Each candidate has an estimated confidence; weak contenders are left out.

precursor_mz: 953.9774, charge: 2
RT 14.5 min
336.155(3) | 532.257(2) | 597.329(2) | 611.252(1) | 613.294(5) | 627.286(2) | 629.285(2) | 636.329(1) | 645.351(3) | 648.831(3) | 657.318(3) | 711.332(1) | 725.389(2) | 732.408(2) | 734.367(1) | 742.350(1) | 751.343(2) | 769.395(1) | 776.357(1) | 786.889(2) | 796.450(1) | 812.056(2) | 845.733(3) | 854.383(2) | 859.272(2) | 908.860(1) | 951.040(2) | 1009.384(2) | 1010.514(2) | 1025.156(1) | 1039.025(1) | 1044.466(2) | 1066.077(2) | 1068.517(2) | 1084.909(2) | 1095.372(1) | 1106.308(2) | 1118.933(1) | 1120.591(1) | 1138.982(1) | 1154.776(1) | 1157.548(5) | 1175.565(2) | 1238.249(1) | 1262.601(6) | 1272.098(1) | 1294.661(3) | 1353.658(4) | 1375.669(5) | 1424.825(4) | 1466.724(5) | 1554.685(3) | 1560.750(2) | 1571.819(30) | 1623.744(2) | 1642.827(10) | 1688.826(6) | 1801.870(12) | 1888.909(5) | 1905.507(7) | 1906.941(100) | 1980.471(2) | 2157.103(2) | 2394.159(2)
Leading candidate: TYAPVISAEKAYHEQLS
Probability correct: 99%
Modifications: none
Calculated mass: 1905.9472 Da
Error: -3.7 ppm
Stretches of unproven order: T1-Y2, P4-V5, A8-A11, H13-E14, L16-S17
Fragment assignments: {"613.294": "y5+", "776.357": "y6+ +Y", "1175.565": "y10+", "1262.601": "y11+ +S", "1375.669": "y12+ +I", "1571.819": "y14+ +PV", "1642.827": "y15+ +A", "336.155": "b3+ +TYA", "645.351": "b6+ +PVI", "1294.661": "b12+", "1560.750": "b14+ +HE", "1688.826": "b15+ +Q", "1157.548": "y10-H2O+", "1906.941": "prec+"}

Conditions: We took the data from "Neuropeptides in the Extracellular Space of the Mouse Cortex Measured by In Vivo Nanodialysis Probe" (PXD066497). Organism(s): Mus musculus. No protease was added before measurement. Measurements were performed with timsTOF Pro as the instrument.